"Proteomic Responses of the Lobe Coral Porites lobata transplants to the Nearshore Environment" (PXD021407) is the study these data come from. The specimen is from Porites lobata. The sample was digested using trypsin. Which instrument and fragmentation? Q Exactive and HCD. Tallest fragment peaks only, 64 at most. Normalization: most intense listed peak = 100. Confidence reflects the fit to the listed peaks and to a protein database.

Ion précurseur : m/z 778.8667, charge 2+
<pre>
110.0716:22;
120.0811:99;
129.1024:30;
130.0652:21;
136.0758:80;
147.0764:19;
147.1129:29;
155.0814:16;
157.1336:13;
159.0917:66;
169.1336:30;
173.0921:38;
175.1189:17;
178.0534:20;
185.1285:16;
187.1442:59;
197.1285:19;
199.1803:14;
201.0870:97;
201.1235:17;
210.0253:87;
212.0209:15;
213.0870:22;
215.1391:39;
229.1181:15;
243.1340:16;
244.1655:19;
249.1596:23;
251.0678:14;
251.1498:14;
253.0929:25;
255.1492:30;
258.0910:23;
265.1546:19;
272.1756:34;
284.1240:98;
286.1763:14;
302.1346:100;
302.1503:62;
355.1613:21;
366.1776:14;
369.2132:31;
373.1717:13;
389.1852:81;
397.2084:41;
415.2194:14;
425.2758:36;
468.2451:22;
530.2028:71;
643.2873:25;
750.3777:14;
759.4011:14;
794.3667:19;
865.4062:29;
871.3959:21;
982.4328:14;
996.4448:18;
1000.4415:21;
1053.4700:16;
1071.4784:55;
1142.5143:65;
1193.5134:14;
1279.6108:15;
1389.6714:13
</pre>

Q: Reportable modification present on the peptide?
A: No, there is none to report.

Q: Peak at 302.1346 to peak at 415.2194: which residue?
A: The spacing of 113.0848 matches leucine or isoleucine (L/I), whose residue mass is 113.0841.

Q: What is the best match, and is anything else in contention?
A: AETIAAEDILHDMGA
Estimated confidence: very strong, 99%
Other possibilities: nothing close

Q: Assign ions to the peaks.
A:
m/z 147.0764: y2 +GA
m/z 530.2028: y5 +HDM
m/z 643.2873: y6 +L
m/z 871.3959: y8 +DI
m/z 1000.4415: y9 +E
m/z 1071.4784: y10 +A
m/z 1142.5143: y11 +A
m/z 201.0870: b2 +AE
m/z 302.1346: b3 +T
m/z 415.2194: b4 +I
m/z 1279.6108: b12
m/z 982.4328: y9-H2O
m/z 1053.4700: y10-H2O
m/z 284.1240: b3-H2O
m/z 397.2084: b4-H2O
m/z 468.2451: b5-H2O
m/z 173.0921: a2
m/z 286.1763: internal TIA
m/z 366.1776: internal LHD
m/z 110.0716: immonium H

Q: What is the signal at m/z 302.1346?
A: The ion b3 gives the peak at m/z 302.1346; it corresponds to the first 3 residues (AET), charge 1+.